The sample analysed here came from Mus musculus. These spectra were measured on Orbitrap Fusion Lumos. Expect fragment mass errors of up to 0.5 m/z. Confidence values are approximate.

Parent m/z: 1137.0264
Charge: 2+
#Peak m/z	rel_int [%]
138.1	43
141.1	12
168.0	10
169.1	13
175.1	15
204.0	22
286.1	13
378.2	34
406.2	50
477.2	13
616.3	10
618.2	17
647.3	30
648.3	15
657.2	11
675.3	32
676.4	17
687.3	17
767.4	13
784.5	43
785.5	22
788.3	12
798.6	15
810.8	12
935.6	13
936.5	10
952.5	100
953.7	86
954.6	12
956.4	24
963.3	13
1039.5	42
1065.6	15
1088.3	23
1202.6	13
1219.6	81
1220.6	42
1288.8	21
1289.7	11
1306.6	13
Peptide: APT[+79.9663]PGGGHPDSPGLPAPAGQQQR [likely]; alternatively APTPGGGHPDS[+79.9663]PGLPAPAGQQQR [long shot]
These differ only in where the modification sits.
Neutral mass: 2272.038 Da
Annotation (top candidate): 141.1 a2, 169.1 b2, 175.1 y1, 286.1 y2-NH3, 406.2 b5-H3PO4, 616.3 y5, 618.2 b7, 657.2 b8-H3PO4, 687.3 y6, 767.4 y7-NH3, 784.5 y7, 785.5 y7 isotope, 952.5 y9, 956.4 b11-H3PO4, 1065.6 y10, 1088.3 precursor-H3PO4++, 1202.6 y12-NH3, 1219.6 y12, 1220.6 y12 isotope, 1288.8 y13-H2O, 1289.7 y13-H2O isotope, 1306.6 y13